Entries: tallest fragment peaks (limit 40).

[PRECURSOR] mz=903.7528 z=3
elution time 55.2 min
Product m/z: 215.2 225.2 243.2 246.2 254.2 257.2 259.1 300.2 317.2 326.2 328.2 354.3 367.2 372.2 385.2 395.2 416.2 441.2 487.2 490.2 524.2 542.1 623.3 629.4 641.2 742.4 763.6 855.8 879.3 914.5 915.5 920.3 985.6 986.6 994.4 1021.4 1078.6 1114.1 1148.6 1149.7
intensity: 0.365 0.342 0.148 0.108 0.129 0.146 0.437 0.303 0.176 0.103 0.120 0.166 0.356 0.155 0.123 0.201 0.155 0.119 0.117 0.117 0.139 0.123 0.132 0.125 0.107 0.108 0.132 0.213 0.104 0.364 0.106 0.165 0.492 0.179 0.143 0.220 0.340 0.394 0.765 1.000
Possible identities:
1) ELGIAANAMEALC(+57.02)DQKDEMEMIAR 0.90
Modified residues: carbamidomethylation on C13 | Calculated monoisotopic mass: 2708.2278 Da | Precursor mass error: +3.2 ppm | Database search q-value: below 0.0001 | Taxon: Bacillus subtilis | Observed mass: 2708.237 Da | Order not fixed by the main ion series: E1-L2, I4-A8, A11-L12, C13-K16, E18-E20, M21-I22, A23-R24
Peak assignments: y16^2 (985.6) | a2 (215.2) | b2-18 (225.2) | b3 (300.2) | y14^2 (855.8) | b4-18 (395.2) | y15^2 (920.3) | b2 (243.2) | y8 (994.4) | y12^2 (763.6) | a4 (385.2) | y4 (490.2) | y2 (246.2) | y7 (879.3)

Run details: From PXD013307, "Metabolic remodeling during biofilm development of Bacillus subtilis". Taxonomy: Bacillus subtilis subsp. subtilis NCIB 3610 = ATCC 6051 = DSM 10. Sample details: strain: NCIB 3610; material: pellicle biofilm cells; time: 32 h. Enzyme used for proteolysis: trypsin. MS/MS fragmentation: HCD. Fragment m/z values are accurate only to about 0.5.